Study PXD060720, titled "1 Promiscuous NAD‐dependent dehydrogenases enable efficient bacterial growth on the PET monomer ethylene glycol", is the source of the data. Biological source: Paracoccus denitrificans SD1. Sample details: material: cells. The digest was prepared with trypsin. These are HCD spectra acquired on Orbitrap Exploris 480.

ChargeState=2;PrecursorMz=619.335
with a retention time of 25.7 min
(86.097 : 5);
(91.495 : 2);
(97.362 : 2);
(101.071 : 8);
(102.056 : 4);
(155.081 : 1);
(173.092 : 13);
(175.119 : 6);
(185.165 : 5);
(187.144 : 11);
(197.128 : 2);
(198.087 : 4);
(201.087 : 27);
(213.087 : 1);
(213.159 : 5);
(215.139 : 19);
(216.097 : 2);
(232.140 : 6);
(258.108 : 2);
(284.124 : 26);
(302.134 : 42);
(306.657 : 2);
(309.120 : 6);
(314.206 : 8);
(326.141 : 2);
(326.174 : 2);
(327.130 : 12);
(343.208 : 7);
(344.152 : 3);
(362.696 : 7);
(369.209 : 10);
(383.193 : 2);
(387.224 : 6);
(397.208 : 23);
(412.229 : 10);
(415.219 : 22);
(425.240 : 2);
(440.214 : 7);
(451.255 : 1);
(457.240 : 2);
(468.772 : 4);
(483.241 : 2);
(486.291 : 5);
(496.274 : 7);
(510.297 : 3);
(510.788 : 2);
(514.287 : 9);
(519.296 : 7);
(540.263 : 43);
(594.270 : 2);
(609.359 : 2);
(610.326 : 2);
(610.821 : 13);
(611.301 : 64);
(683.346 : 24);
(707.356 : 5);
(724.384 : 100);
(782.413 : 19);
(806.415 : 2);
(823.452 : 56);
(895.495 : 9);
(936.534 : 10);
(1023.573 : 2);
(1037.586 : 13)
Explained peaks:
86.097 imm. L/I
102.056 imm. E
173.092 a2
175.119 y1
185.165 int. LV-CO
187.144 int. TL-CO
197.128 int. TL-H2O
201.087 b2
213.159 int. LV
215.139 int. TL
232.140 y2
284.124 b3-H2O
302.134 b3
314.206 int. TLV
362.696 y7 2+
387.224 a4
397.208 b4-H2O
412.229 y8 2+
415.219 b4
468.772 y9 2+
483.241 y4
486.291 a5
496.274 b5-H2O
514.287 b5
519.296 y10 2+
540.263 y5
594.270 y6-NH3
609.359 b6-H2O
610.326 precursor-H2O 2+
610.821 precursor-NH3 2+
611.301 y6
707.356 y7-NH3
724.384 y7
823.452 y8
936.534 y9
1037.586 y10
Leading candidate: AETLVLAGNHGR [near certain]
Calculated monoisotopic mass: 1236.6575 Da | Matched intensity: 81% | Protein match: Probable cytosol aminopeptidase (pepA, A1B0H0) | Location: 105-116 | Taxon: Paracoccus denitrificans | Neutral mass: 1236.655 Da | Order taken from the database: A1-E2, N9-H10